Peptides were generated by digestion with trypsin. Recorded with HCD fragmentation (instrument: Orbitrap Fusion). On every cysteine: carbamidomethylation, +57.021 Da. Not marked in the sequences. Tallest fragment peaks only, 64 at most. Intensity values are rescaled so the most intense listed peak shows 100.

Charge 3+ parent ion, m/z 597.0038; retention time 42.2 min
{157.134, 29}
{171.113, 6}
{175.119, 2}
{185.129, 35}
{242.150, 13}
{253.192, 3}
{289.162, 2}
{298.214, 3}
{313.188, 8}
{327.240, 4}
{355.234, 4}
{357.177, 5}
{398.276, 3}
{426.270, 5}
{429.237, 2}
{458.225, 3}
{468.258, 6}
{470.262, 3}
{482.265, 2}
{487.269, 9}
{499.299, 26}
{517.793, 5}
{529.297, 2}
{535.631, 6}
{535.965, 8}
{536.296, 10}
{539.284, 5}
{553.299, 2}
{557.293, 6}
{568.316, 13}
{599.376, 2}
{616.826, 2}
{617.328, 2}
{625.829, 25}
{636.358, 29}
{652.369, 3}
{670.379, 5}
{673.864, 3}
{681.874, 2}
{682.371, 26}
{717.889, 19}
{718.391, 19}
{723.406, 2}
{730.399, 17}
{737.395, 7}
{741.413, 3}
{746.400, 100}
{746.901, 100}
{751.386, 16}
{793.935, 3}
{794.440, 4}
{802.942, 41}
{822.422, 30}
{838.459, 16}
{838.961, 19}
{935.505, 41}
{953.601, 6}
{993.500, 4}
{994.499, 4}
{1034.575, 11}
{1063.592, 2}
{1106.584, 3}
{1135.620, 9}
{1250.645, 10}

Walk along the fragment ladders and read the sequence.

From precursor m/z 597.0038 and charge 3+, the neutral mass comes to 1787.990 Da.

y series read C-terminus first; origin at water plus a proton (19.018):
y1 175.119: +156.101 = R
y2 289.162: +114.043 = N
y4 499.299: +210.137 = possibly L/I + P
y5 636.358: +137.059 = H
y6 751.386: +115.028 = D
y7 822.422: +71.036 = A
y8 935.505: +113.083 = L/I
y9 1034.575: +99.070 = V
y10 1135.620: +101.045 = T
y11 1250.645: +115.025 = D
From the end of the y ladder to the whole peptide (MH+): 538.35 = an open gap

b series | from N-terminus | start H+ (1.007):
b2 185.129: +184.122 = possibly A + L/I
b3 298.214: +113.085 = L/I
b4 355.234: +57.020 = G
b5 426.270: +71.036 = A

The complement of y 1250.645 lies 113.09 from b 426.270: L/I

Reading, N- to C-terminus: <184.122>LGALDTVLADH<210.137>NR (unresolved stretches are given as masses). L stands for leucine or isoleucine, which have the same mass.

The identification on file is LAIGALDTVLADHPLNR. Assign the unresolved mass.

LA weighs 184.121, for the gap of 184.122.
PL weighs 210.137, for the gap of 210.137.
The whole peptide comes to 1787.989 Da, against 1787.990 measured.

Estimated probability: 99%
Ion assignments:
746.90 → y(14)^2+ isotope
746.40 → y(14)^2+
935.51 → y(8)
802.94 → y(15)^2+
185.13 → b(2)
822.42 → y(7)
157.13 → a(2)
636.36 → y(5)
499.30 → y(4)
682.37 → y(12)^2+
625.83 → y(11)^2+
718.39 → y(13)^2+ isotope
717.89 → y(13)^2+
838.96 → y(16)^2+ isotope
751.39 → y(6)
838.46 → y(16)^2+
568.32 → y(10)^2+
242.15 → int. AIG
1034.58 → y(9)
536.30 → y(15)^3+ 2nd isotope
1250.65 → y(11)
1135.62 → y(10)
535.97 → y(15)^3+ isotope
313.19 → int. AIGA
737.40 → y(14)-H2O^2+
468.26 → y(8)^2+
171.11 → int. IG
535.63 → y(15)^3+
517.79 → y(9)^2+
426.27 → b(5)
357.18 → int. GALD
327.24 → a(4)
794.44 → y(15)-H2O^2+ isotope
355.23 → b(4)
298.21 → b(3)
793.94 → y(15)-H2O^2+
673.86 → y(12)-NH3^2+
398.28 → a(5)
429.24 → int. LDTV
617.33 → y(11)-H2O^2+ isotope
616.83 → y(11)-H2O^2+
175.12 → y(1)
289.16 → y(2)